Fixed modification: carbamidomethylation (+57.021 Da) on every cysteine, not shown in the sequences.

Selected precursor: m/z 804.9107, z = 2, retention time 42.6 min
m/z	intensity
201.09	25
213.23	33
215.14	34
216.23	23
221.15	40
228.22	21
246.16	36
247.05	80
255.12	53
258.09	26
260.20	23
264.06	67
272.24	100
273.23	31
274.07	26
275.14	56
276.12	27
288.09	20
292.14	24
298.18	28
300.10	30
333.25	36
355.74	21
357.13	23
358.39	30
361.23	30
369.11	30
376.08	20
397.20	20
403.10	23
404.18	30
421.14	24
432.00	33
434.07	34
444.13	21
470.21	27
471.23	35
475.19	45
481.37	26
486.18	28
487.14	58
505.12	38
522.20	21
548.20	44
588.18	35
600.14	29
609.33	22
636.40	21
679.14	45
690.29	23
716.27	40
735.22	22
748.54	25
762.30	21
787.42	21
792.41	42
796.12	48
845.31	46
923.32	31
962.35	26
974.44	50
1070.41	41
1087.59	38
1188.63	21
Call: QYETLEEQLNTLK 0.99
Formula: C70H113N17O26; Precursor mass error: +1.6 ppm; Intensity explained: 28%; Bonds covered: 10 of 12; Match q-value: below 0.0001; Source protein: Toxin YwqJ (ywqJ, P96722); Residues: 20-32; Residues the ladder does not order: Q1-Y2, L12-K13
Explained peaks: 260.20 y2, 361.23 y3, 475.19 y4, 588.18 y5, 716.27 y6, 845.31 y7, 974.44 y8, 1087.59 y9, 1188.63 y10, 292.14 b2, 421.14 b3, 522.20 b4, 403.10 b3-H2O, 404.18 b3-NH3, 505.12 b4-NH3, 264.06 a2, 796.12 prec-H2O^2

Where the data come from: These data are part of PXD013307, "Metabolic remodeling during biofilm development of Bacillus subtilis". The material is from Bacillus subtilis subsp. subtilis NCIB 3610 = ATCC 6051 = DSM 10. Sample conditions: strain: NCIB 3610; material: pellicle biofilm cells; time: 28 h. Enzyme used for proteolysis: trypsin. How were the ions fragmented? By HCD. The fragment scans are low resolution (about ±0.5 m/z).